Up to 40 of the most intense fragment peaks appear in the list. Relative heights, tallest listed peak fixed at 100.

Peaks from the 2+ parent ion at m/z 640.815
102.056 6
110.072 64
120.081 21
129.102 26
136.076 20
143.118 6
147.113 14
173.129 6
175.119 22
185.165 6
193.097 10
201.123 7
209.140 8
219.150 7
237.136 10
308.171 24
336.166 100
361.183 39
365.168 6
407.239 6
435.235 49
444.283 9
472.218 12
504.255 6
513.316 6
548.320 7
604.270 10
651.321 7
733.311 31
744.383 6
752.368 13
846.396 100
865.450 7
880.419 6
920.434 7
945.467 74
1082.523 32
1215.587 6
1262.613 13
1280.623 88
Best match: [+27.9949]-VAHVIEQDGER
Match probability: 85%
Close rivals: something else - 15%
Chemical formula: C53H85N17O20
Calculated monoisotopic mass: 1279.6157 Da
Share of listed intensity explained: 75%
Protein match: Peptide transporter PTR2 (SMACR_07567, A0A8S8ZVS7)
Residues whose order the peaks leave open: V1-A2, Q7-D8, G9-E10
Fragment matches:
  175.119 y1+
  361.183 y3+
  604.270 y5+
  733.311 y6+
  846.396 y7+
  945.467 y8+
  1082.523 y9+
  336.166 b3+
  435.235 b4+
  548.320 b5+
  308.171 a3+
  407.239 a4+
  1280.623 p+
  209.140 int(HV-CO)
  237.136 int(HV)
  102.056 imm. E
  110.072 imm. H

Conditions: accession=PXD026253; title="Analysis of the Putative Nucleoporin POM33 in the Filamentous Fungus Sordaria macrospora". The sample was obtained from Sordaria macrospora. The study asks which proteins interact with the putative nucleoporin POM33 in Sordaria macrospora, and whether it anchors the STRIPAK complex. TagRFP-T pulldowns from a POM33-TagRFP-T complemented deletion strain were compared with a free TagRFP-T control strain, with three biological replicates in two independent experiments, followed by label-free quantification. Proteolytic enzyme: trypsin. The measurements were made on Q Exactive HF. The software merged each recognised isotope cluster into one peak at charge 1.